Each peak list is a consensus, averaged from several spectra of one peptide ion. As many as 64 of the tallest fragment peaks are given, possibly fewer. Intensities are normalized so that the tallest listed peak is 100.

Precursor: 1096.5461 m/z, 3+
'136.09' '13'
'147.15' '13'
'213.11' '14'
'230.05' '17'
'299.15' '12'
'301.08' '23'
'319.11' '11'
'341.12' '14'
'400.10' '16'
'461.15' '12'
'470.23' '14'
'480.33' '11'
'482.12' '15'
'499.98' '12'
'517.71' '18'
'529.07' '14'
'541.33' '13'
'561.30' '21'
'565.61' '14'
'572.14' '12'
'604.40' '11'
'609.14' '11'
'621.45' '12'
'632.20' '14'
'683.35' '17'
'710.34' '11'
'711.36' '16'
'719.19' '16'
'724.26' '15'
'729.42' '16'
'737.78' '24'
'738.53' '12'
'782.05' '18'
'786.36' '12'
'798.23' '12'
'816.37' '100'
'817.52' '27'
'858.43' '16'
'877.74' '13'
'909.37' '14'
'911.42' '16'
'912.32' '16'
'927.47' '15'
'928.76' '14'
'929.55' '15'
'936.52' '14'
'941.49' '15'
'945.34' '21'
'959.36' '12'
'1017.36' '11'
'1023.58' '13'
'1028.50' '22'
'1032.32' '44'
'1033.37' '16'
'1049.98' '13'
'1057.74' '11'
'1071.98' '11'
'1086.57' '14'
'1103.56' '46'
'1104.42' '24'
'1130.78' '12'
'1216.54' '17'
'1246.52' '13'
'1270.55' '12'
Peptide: TQAVETVAEVVGTGNGSLQETLASEPSANGAATK (very high)
Modified residues: none; Formula: C136H227N39O55; Calculated mass: 3286.6165 Da; Explained intensity: 53%; Stretches of unproven order: T1-Q2, T6-V7, A8-E9, V11-T21, N29-A31, A32-T33
Explained peaks: 147.15: y1, 213.11: b2-NH3, 230.05: b2, 301.08: b3, 319.11: y3, 400.10: b4, 529.07: b5, 561.30: y6, 632.20: y7, 711.36: b7-H2O, 719.19: y8, 729.42: b7, 816.37: y9, 817.52: y9 iso1, 911.42: b9-H2O, 912.32: b9-NH3 or b19-H2O^2+, 927.47: y10-H2O, 929.55: b9, 945.34: y10, 1028.50: b10, 1032.32: y11, 1033.37: y11 iso1, 1103.56: y12, 1104.42: y12 iso1, 1130.78: y24^2+, 1216.54: y13

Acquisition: Material from Zea mays was analysed. MS/MS fragmentation: HCD. Expect fragment mass errors of up to 0.5 m/z.